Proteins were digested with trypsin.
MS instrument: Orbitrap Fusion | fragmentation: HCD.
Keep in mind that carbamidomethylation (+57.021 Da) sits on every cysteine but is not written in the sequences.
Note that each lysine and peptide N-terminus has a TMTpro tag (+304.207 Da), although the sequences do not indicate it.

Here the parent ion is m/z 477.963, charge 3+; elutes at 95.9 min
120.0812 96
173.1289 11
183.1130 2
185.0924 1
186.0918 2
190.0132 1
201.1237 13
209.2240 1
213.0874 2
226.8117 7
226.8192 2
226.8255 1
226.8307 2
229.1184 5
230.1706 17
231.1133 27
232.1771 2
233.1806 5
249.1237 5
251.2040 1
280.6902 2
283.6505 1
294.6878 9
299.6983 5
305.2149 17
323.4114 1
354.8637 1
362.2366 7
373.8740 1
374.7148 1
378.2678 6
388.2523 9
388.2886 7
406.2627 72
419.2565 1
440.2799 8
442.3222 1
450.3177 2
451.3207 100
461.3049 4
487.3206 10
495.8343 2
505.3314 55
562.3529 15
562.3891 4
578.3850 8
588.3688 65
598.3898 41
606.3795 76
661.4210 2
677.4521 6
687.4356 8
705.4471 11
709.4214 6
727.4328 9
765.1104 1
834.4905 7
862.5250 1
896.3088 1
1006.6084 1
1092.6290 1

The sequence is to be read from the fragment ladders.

The precursor sits at m/z 477.963 with charge 3+, so the neutral mass is 1430.867 Da.

y series, C-terminal end first, starting from the mass of water plus a proton (19.018):
y1 451.3207: +432.3029 = K(+304.21)
y2 598.3898: +147.0691 = F
y3 727.4328: +129.0430 = E
Intact peptide (MH+) less the final y ion: 704.44 = residues left unassigned

b series (read from the N-terminus; start 1.007, a proton):
b1 406.2627: +405.2554 = T with the terminal +304.21
b2 505.3314: +99.0687 = V
b3 606.3795: +101.0481 = T
b4 705.4471: +99.0676 = V
b5 834.4905: +129.0434 = E
Spacing between the final b ion and MH+ minus water: 579.37 = a gap, perhaps F + K(+304.21)

We match the spectrum to TVTVEFK, calculated mass 1430.863 Da.

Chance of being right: 95%
Peaks accounted for: y1+ (451.32); y2+ (598.39); y2++ (299.70); y3+ (727.43); b1+ (406.26); b2+ (505.33); b3+ (606.38); b4+ (705.45); b5+ (834.49); y3-H2O+ (709.42); b2-H2O+ (487.32); b3-H2O+ (588.37); b4-H2O+ (687.44); a1+ (378.27); a3+ (578.39); a4+ (677.45); int. VT-CO (173.13); int. VT-H2O (183.11); int. VT (201.12); int. VE (229.12); Imm-F (120.08); whole tag (305.21)